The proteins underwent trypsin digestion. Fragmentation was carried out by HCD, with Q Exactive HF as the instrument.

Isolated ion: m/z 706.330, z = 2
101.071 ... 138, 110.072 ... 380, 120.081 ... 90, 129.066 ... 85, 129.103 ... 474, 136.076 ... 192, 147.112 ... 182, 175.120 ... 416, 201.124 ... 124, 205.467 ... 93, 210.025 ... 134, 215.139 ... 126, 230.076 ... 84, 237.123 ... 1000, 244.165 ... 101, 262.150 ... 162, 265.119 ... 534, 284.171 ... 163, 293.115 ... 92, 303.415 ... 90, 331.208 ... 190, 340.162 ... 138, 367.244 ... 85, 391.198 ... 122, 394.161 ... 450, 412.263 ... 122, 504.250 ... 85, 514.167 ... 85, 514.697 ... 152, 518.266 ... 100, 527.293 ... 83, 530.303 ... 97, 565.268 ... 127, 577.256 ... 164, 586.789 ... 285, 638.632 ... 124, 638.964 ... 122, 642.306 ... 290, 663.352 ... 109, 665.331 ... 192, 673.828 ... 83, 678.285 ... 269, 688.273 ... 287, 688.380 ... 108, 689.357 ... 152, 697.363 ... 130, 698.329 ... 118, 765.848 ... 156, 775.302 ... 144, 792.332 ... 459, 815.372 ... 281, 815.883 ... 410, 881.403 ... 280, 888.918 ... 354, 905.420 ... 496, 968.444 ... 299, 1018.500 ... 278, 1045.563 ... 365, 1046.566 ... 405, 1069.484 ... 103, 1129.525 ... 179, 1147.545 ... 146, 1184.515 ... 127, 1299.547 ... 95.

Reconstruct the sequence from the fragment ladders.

A precursor at m/z 706.330 with charge 2+ means a neutral mass of 1410.645 Da.

y series read C-terminus first; origin at water plus a proton (19.018):
y1 147.112: +128.094 = K
y2 284.171: +137.059 = H
y3 412.263: +128.092 = K
y4 527.293: +115.030 = D
y5 678.285: +150.992 = C(+47.98)
y6 792.332: +114.047 = N
y7 905.420: +113.088 = L/I
y8 1018.500: +113.080 = L/I
y9 1147.545: +129.045 = E
End of the y ladder to MH+: 264.11 = perhaps T + Y (order unknown)

b ladder from the N-terminus, baseline proton = 1.007:
b2 265.119: +264.112 = perhaps T + Y (order unknown)
b3 394.161: +129.042 = E

These singly charged ions give only part of the sequence: <gap 264.112>ELLNC[+47.9847]DKHK. L stands for leucine or isoleucine, which have the same mass.

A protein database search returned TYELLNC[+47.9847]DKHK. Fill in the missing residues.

264.112: TY, 264.111 by calculation
Calculated mass 1410.645 Da; observed 1410.645 Da.

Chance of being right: 90%
Annotation: 110.072 (imm. H); 129.103 (y1-H2O); 136.076 (imm. Y); 147.112 (y1); 237.123 (a2); 265.119 (b2); 284.171 (y2); 394.161 (b3); 412.263 (y3); 527.293 (y4); 565.268 (y9-H2O++); 678.285 (y5); 775.302 (y6-NH3); 792.332 (y6); 905.420 (y7); 1018.500 (y8); 1129.525 (y9-H2O); 1147.545 (y9)